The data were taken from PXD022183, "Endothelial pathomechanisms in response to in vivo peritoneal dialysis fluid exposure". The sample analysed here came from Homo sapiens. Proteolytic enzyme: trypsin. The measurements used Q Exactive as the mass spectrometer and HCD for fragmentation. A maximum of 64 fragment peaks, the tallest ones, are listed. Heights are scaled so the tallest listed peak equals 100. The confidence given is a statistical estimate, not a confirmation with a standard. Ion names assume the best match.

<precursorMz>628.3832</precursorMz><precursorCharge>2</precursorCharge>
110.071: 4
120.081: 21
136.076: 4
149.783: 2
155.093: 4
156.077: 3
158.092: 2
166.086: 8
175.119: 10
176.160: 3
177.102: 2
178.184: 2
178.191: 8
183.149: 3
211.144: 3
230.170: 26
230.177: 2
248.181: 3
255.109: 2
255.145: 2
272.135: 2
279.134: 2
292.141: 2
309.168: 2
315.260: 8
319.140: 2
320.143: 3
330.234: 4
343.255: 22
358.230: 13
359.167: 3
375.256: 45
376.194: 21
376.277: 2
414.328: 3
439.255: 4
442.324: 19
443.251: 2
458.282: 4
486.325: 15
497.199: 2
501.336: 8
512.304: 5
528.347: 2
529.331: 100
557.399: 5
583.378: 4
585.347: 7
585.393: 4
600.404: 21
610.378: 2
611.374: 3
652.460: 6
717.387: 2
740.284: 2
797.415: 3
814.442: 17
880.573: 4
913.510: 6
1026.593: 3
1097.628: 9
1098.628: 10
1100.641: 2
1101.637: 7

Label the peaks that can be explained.
y1+ 175.119; y3+ 376.194; y6+ 717.387; y7+ 814.442; y8+ 913.510; b1+ 343.255; b2+ 442.324; b4+ 652.460; b6+ 880.573; y1-NH3+ 158.092; y2-NH3+ 272.135; y3-NH3+ 359.167; y7-NH3+ 797.415; a1+ 315.260; a2+ 414.328; int(PLLD) 439.255; whole tag 230.170

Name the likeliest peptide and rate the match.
{"[TMT6plex]-LVPLLDSNR": "very high, 99%"}

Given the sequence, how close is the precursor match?
The mass error is +1.6 ppm, as the calculated m/z is 628.3822.

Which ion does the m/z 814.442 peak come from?
The ion y7+ accounts for m/z 814.442: the last 7 residues (PLLDSNR), charge 1+.

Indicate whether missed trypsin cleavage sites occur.
Count: 0.

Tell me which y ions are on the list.
y1, y3, y6, y7 and y8.